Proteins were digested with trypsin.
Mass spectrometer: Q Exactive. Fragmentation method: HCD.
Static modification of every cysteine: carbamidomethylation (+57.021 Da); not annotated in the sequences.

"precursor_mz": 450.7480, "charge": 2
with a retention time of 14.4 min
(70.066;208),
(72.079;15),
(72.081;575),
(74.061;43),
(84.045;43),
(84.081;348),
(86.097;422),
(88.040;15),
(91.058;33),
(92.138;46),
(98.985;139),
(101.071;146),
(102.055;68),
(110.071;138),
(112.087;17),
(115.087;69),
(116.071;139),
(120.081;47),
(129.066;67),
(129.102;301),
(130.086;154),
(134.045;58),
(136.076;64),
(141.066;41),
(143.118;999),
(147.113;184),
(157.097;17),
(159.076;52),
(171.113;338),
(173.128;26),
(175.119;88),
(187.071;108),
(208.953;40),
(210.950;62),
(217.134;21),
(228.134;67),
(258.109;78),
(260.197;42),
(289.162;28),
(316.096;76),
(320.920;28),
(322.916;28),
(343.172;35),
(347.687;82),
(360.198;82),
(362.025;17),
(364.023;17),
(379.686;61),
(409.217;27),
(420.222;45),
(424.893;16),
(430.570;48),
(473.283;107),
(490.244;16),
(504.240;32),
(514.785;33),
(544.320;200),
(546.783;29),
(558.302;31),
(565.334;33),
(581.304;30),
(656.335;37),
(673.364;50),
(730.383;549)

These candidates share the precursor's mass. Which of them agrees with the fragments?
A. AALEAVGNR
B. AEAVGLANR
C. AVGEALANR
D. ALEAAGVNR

C.

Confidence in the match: secure
Explained peaks: 72.08 [imm V] | 84.05 [imm E-H2O] | 86.10 [imm L/I] | 102.06 [imm E] | 112.09 [imm R-NH3] | 129.10 [int VG-CO] | 143.12 [a2] | 157.10 [int VG] | 159.08 [int GE-CO] | 171.11 [b2] | 175.12 [y1] | 187.07 [int GE] | 228.13 [b3] | 258.11 [int GEA] | 289.16 [y2] | 343.17 [y3-NH3] | 360.20 [y3] | 473.28 [y4] | 544.32 [y5] | 656.34 [y6-NH3] | 673.36 [y6] | 730.38 [y7]